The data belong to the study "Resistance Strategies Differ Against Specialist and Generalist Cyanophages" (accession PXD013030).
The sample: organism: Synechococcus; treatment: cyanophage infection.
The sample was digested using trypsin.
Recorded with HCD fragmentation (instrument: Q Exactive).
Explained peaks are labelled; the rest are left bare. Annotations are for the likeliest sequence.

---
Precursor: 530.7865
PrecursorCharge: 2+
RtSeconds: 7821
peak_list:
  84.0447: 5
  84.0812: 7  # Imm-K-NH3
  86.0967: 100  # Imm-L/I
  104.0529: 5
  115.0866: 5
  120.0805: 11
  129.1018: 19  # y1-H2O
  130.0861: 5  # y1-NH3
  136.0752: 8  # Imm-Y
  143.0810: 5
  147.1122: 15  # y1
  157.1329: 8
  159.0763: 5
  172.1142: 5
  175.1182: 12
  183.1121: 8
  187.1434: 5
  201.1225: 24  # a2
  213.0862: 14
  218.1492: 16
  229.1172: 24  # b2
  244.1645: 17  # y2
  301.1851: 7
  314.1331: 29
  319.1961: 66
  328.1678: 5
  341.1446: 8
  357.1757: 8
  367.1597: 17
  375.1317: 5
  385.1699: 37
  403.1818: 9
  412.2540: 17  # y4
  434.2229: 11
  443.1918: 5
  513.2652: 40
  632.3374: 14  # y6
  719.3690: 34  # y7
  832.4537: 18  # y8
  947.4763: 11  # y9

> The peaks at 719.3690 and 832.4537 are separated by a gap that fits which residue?
Gap of 113.0847 observed, consistent with residue mass 113.0841 for leucine or isoleucine (L/I).

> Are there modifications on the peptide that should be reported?
No modifications to list.

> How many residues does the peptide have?
The peptide is 10 residues long.

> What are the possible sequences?
LDLSGYPAPK
P(correct): 99%